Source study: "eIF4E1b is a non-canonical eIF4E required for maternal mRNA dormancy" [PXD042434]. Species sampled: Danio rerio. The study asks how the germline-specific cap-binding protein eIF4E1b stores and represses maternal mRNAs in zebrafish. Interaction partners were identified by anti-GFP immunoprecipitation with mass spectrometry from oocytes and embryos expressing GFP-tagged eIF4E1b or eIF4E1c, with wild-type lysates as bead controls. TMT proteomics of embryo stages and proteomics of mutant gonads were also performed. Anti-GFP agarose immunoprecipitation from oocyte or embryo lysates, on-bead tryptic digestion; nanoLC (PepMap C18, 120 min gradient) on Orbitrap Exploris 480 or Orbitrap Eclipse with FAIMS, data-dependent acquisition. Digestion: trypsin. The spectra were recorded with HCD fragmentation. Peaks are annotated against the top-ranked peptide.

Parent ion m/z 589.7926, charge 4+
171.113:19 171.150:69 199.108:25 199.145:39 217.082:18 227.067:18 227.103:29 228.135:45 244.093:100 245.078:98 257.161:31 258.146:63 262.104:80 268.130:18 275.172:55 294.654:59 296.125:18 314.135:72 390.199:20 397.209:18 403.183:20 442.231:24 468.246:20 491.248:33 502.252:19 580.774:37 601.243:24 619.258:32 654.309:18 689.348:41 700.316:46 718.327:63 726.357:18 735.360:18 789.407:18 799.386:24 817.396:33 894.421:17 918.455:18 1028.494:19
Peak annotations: 245.078 = b2; 314.135 = internal PES; 258.146 = y2-NH3; 294.654 = y5++; 275.172 = y2; 689.348 = y6; 491.248 = y4; 257.161 = y2-H2O; 442.231 = internal KPES; 468.246 = b4-H2O; 390.199 = y3; 1028.494 = b9; 296.125 = internal PES-H2O; 227.067 = b2-H2O; 726.357 = b13-H2O++; 654.309 = b6-H2O; 397.209 = internal PTTP; 735.360 = b13++; 217.082 = a2
ID: EDKLDAENIKPESPTTPTDQK (0.90)
Modified residues: none; Backbone bonds with an ion: 8 of 20; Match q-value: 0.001; Protein: Eukaryotic translation initiation factor 4 gamma 1-like isoform X1 (eif4g1b, A0AC58HE06); Species: Danio rerio; Observed mass: 2355.141 Da; Residues the ladder does not order: E1-D2, K3-I9, K10-S13, P14-T15, Q20-K21